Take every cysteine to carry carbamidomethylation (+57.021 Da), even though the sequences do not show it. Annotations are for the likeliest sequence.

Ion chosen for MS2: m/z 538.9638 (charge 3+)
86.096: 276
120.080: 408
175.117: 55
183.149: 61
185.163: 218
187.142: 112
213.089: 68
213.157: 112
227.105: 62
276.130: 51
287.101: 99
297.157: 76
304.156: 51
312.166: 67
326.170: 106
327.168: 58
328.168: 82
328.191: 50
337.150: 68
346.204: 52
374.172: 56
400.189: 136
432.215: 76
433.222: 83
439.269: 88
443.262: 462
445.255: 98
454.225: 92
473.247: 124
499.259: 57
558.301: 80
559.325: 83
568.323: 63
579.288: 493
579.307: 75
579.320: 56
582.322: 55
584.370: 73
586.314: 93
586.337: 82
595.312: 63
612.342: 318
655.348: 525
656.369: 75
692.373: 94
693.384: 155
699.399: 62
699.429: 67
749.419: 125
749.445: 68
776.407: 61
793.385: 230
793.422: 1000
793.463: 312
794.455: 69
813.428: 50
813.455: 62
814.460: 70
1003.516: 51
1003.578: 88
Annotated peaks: 346.204 y3+ +AQK | 443.262 y4+ +P | 655.348 y6+ +PD | 328.168 y6++ | 374.172 b3+ +FPE | 473.247 b4+ +V | 586.314 b5+ +I | 699.399 b6+ +I | 813.455 b7+ +N | 612.342 y11-H2O++ | 568.323 b5-H2O+ | 297.157 int PAQ | 326.170 int PEV | 86.096 imm L/I | 120.080 imm F
Best candidate: FPEVIINFPDPAQK (prob. 90%)
Modified residues: none; Theoretical neutral mass: 1613.8453 Da; Protein: Vigilin (HDLBP, Q00341); Position in protein: 537-550; Neutral mass: 1613.870 Da

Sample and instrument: Sample origin: Homo sapiens. Digested with trypsin. Note that the instrument was TripleTOF 5600.